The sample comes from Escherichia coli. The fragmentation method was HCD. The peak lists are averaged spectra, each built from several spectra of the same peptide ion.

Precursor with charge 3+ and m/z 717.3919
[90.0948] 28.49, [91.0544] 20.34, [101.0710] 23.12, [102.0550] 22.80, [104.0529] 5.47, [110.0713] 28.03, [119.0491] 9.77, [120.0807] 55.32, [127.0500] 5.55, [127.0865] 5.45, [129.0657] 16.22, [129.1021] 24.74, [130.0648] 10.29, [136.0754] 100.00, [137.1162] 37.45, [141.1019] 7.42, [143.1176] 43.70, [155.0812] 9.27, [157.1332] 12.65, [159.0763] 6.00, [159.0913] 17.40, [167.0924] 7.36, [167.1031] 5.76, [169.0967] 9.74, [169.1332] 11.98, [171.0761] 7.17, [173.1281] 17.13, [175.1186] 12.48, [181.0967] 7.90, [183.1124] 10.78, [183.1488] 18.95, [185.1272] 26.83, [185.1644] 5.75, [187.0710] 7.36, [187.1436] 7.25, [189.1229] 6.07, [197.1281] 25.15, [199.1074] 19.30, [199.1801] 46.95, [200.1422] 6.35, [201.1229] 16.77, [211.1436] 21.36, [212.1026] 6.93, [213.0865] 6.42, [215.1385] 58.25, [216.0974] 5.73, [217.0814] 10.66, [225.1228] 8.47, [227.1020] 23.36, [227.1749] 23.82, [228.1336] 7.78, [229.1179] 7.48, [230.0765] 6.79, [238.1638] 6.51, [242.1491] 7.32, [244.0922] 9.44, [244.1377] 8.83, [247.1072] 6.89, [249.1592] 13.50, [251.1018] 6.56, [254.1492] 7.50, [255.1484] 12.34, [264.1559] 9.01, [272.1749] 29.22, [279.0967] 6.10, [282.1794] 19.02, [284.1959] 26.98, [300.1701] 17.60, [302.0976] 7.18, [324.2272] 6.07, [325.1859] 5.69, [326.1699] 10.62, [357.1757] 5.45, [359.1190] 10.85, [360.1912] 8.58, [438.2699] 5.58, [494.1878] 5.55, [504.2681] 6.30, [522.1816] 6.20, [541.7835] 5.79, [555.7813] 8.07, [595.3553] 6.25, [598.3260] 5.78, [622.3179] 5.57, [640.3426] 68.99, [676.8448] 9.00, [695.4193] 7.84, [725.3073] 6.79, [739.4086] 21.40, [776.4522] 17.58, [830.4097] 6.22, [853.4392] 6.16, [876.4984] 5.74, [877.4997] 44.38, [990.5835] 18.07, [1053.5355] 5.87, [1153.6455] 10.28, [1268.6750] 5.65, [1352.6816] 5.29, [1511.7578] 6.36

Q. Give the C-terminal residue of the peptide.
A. Arginine, R.

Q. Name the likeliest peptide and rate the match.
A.
1. ILGLEIGADDYITK(+8)PFNPR(+10) [0.99]

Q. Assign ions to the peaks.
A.
  185.1272 y1
  282.1794 y2
  640.3426 y5
  776.4522 y6
  877.4997 y7
  990.5835 y8
  1153.6455 y9
  1268.6750 y10
  1511.7578 y13
  227.1749 b2
  284.1959 b3
  199.1801 a2
  242.1491 internal IGA
  244.0922 internal GAD
  302.0976 internal ADD
  357.1757 internal IGAD
  359.1190 internal GADD
  102.0550 imm E
  120.0807 imm F
  136.0754 imm Y

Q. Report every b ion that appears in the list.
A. b2 and b3.